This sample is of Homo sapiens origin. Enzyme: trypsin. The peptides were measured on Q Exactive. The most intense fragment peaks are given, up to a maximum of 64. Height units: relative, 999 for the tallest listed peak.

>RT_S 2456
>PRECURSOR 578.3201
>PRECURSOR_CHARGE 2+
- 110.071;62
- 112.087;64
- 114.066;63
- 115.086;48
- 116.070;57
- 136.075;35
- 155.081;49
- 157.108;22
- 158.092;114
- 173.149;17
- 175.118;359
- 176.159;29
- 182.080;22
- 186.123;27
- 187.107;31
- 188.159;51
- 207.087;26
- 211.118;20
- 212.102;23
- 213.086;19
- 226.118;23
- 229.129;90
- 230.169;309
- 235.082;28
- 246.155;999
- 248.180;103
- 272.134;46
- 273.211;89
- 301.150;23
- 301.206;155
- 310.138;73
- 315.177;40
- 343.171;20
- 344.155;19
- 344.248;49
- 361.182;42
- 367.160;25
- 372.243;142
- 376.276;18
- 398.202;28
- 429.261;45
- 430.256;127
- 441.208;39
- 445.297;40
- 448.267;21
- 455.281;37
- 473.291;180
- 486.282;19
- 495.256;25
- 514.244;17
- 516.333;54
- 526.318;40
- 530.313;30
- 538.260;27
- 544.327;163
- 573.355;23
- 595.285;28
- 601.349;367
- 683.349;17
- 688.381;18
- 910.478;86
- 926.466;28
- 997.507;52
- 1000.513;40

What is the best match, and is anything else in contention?
#1 [TMT6plex]-AATAGPPN[Deamidated]AR	0.99

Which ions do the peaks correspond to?
175.118 = y1, 246.155 = y2, 361.182 = y3, 683.349 = y7, 301.206 = b1, 372.243 = b2, 473.291 = b3, 544.327 = b4, 601.349 = b5, 910.478 = b8, 157.108 = y1-H2O, 158.092 = y1-NH3, 229.129 = y2-NH3, 343.171 = y3-H2O, 344.155 = y3-NH3, 441.208 = y4-NH3, 538.260 = y5-NH3, 595.285 = y6-NH3, 455.281 = b3-H2O, 526.318 = b4-H2O, 273.211 = a1, 344.248 = a2, 445.297 = a3, 516.333 = a4, 573.355 = a5, 155.081 = internal GP, 213.086 = internal PN[Deamidated], 226.118 = internal AGP, 301.150 = internal ATAG, 310.138 = internal PPN[Deamidated], 367.160 = internal GPPN[Deamidated], 112.087 = imm R-NH3, 230.169 = cleaved tag

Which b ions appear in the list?
b1, b2, b3, b4, b5 and b8.

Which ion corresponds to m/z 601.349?
The ion b5 accounts for m/z 601.349: the first 5 residues (AATAG), charge 1+.

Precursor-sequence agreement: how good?
The error is +0.8 ppm, given a calculated m/z of 578.3196.